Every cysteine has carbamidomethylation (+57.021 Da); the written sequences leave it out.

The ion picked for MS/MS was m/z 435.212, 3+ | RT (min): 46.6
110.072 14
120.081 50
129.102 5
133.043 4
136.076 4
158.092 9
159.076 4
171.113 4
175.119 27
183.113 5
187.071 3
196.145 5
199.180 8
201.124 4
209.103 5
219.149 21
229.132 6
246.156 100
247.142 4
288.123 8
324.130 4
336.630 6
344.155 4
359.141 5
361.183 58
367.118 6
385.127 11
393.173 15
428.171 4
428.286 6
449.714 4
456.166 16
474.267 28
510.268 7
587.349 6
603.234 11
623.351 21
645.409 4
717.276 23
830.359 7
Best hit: CSHAFNLLDAR
Confidence in the match: near certain
PTMs: only the fixed ones | Chemical formula: C55H86N18O17S | Share of listed intensity explained: 75% | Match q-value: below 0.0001 | Source protein: Glycine--tRNA ligase alpha subunit (glyQ, Q1D7S0) | Measured neutral mass: 1302.614 Da
Labelled peaks: 110.072: H immonium | 120.081: F immonium | 133.043: a1 | 158.092: y1-NH3 | 159.076: int DA-CO | 175.119: y1 | 187.071: int DA | 209.103: int HA | 229.132: y2-NH3 | 246.156: y2 | 344.155: y3-NH3 | 359.141: b6^2+ | 361.183: y3 | 367.118: b3-H2O | 385.127: b3 | 428.171: a4 | 456.166: b4 | 474.267: y4 | 587.349: y5 | 603.234: b5 | 717.276: b6 | 830.359: b7

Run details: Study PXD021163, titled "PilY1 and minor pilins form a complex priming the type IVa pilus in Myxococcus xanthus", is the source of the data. In terms of species, the sample is from Myxococcus xanthus DK 1622. Sample details: strain: DK1622 derivative. The protease here was trypsin. Tandem mass spectra were obtained on Q Exactive.